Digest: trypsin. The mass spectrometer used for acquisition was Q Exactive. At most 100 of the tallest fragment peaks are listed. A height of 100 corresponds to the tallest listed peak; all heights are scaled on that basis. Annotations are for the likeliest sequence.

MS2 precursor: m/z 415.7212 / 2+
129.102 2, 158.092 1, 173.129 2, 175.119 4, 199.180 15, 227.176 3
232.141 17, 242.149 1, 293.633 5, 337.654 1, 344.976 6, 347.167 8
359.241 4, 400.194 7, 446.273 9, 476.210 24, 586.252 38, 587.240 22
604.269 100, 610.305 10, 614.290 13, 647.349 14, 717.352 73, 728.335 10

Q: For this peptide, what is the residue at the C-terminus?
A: The residue is arginine (R).

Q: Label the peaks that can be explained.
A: 175.119 = y1 | 232.141 = y2 | 347.167 = y3 | 476.210 = y4 | 604.269 = y5 | 717.352 = y6 | 227.176 = b2 | 158.092 = y1-NH3 | 587.240 = y5-NH3 | 293.633 = y5-H2O(2+) | 199.180 = a2 | 242.149 = int(LQ)

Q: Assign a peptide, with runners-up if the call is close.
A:
1. ILQEDGR (prob. 99%)